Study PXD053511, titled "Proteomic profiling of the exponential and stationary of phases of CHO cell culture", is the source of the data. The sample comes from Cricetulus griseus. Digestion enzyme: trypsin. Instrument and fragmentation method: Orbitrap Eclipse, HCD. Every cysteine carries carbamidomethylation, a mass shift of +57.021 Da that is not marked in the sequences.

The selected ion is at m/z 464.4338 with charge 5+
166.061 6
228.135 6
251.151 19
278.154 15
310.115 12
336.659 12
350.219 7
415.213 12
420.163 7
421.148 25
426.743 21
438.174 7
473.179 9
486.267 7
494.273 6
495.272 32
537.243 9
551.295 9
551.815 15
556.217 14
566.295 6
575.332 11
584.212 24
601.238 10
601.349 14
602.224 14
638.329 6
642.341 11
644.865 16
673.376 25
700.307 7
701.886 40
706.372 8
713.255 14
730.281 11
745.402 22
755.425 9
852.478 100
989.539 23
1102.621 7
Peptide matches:
#1 VQGHDYESGGSVIHPLNLHMK, 0.99
Chemical formula: C101H156N30O31S
Precursor mass error: +2.3 ppm
Share of listed intensity explained: 73%
Protein match: Prenylcysteine oxidase 1 (Pcyox1, G3HXK8)
Protein positions: 80-100
Organism: Cricetulus griseus
Order taken from the database: V1-Q2, G3-D5, N17-L18, M20-K21
Assignments:
166.061 6 n/a
228.135 6 b2
251.151 19 internal-IH
278.154 15 y2
310.115 12 internal-GHD
336.659 12 n/a
350.219 7 internal-VIH
415.213 12 y3
420.163 7 n/a
421.148 25 n/a
426.743 21 y7^2
438.174 7 internal-QGHD
473.179 9 internal-GHDY
486.267 7 n/a
494.273 6 n/a
495.272 32 y8^2
537.243 9 b5
551.295 9 n/a
551.815 15 y9^2
556.217 14 n/a
566.295 6 n/a
575.332 11 internal-PLNLH
584.212 24 n/a
601.238 10 n/a
601.349 14 y10^2
602.224 14 n/a
638.329 6 n/a
642.341 11 y5
644.865 16 y11^2
673.376 25 y12^2
700.307 7 b6
701.886 40 y13^2
706.372 8 internal-PLNLHM
713.255 14 n/a
730.281 11 n/a
745.402 22 y14^2
755.425 9 y6
852.478 100 y7
989.539 23 y8
1102.621 7 y9